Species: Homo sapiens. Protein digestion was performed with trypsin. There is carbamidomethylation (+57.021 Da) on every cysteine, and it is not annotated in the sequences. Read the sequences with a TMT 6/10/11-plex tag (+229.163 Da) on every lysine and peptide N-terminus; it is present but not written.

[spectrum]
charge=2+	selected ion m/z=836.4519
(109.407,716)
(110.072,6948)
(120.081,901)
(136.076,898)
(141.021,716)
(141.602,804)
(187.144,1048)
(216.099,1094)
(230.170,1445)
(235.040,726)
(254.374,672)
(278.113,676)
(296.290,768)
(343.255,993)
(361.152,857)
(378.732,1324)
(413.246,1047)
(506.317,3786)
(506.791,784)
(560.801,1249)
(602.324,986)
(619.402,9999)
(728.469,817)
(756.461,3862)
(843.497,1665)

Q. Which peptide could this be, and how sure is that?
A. {"IYIHSYNTATIF": "99%"}

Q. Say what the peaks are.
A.
619.402  b(3)
110.072  immonium H
756.461  b(4)
506.317  b(2)
843.497  b(5)
230.170  cleaved tag
560.801  b(7)²⁺
216.099  internal NT
343.255  b(1)
602.324  b(8)-H2O²⁺
120.081  immonium F
136.076  immonium Y
728.469  a(4)
278.113  internal YN

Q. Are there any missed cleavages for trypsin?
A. No site was missed.